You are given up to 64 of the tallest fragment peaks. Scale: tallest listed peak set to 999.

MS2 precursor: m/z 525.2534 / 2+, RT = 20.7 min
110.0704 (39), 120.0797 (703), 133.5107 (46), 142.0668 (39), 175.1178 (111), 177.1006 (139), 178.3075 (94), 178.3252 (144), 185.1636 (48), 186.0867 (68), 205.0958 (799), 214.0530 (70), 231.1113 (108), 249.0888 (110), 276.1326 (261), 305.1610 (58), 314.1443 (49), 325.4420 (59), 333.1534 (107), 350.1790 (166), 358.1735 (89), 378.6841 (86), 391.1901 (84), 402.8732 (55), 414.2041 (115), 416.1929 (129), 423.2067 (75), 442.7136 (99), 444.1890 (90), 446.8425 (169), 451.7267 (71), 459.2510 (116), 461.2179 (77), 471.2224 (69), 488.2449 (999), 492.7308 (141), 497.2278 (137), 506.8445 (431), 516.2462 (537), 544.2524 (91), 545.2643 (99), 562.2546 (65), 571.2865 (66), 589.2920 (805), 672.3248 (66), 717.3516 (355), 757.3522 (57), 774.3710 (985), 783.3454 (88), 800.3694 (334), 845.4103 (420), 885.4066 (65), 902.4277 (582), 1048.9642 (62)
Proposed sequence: FGAGQTPSER - confident, 99%
Modifications: none | Molecular formula: C44H68N14O16 | Matched intensity: 73% | Bonds covered: 8 of 9 | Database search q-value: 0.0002
Peak identities:
imm(F) 120.0797
y1 175.1178
a2 177.1006
int GQ 186.0867
b2 205.0958
b3 276.1326
a4 305.1610
int GAGQ 314.1443
b4 333.1534
y7-H2O++ 378.6841
y3 391.1901
y8-H2O++ 414.2041
y8++ 423.2067
y9-H2O++ 442.7136
b5-NH3 444.1890
b5 461.2179
y4-NH3 471.2224
y4 488.2449
precursor-H2O++ 516.2462
b6-H2O 544.2524
b6 562.2546
y5-H2O 571.2865
y5 589.2920
y6 717.3516
y7-NH3 757.3522
y7 774.3710
y8 845.4103
y9-NH3 885.4066
y9 902.4277

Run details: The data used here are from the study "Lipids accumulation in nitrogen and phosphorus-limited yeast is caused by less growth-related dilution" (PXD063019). Species in the dataset: Yarrowia lipolytica and Rhodotorula toruloides. The protease here was trypsin. Note that fragmentation was by HCD.